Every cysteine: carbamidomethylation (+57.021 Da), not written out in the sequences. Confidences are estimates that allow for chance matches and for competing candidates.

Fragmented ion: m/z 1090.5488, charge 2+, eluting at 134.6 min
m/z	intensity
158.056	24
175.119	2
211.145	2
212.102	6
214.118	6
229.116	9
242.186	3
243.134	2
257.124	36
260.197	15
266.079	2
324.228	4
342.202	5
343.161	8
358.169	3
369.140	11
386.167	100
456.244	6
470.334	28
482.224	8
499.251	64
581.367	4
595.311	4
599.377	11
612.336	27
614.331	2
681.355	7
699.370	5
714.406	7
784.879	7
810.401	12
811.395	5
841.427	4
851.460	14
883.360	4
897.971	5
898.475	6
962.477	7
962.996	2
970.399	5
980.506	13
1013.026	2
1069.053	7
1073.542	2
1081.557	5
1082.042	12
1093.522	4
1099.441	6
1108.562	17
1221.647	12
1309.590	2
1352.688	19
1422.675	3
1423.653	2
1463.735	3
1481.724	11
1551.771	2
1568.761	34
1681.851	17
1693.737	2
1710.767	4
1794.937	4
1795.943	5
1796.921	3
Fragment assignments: 260.197 is y(2) | 470.334 is y(4) | 599.377 is y(5) | 714.406 is y(6) | 851.460 is y(7) | 980.506 is y(8) | 1108.562 is y(9) | 1221.647 is y(10) | 1352.688 is y(11) | 1481.724 is y(12) | 1568.761 is y(13) | 784.879 is y(13)^2 | 1681.851 is y(14) | 841.427 is y(14)^2 | 1794.937 is y(15) | 897.971 is y(15)^2 | 158.056 is b(1) | 257.124 is b(2) | 386.167 is b(3) | 499.251 is b(4) | 612.336 is b(5) | 699.370 is b(6) | 1710.767 is b(14) | 242.186 is y(2)-H2O | 581.367 is y(5)-H2O | 369.140 is b(3)-NH3 | 482.224 is b(4)-NH3 | 595.311 is b(5)-NH3 | 681.355 is b(6)-H2O | 810.401 is b(7)-H2O | 1693.737 is b(14)-NH3 | 358.169 is a(3) | 1082.042 is parent-NH3^2 | 211.145 is internal PI | 243.134 is internal EL | 324.228 is internal PIL | 342.202 is internal VEL | 898.475 is y(15)^2+i | 1795.943 is y(15)+i
Proposed sequence: [Carbamyl]-NVELLSEMIQEHDEPILK
ID confidence: 80%
Other candidates: other (confidence 20%)

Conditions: The sample derives from Nematostella vectensis. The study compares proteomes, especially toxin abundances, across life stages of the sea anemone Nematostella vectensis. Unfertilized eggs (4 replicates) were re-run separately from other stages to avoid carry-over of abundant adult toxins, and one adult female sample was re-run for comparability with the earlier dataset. The proteins had been digested by trypsin. Fragmentation: HCD; instrument: Q Exactive.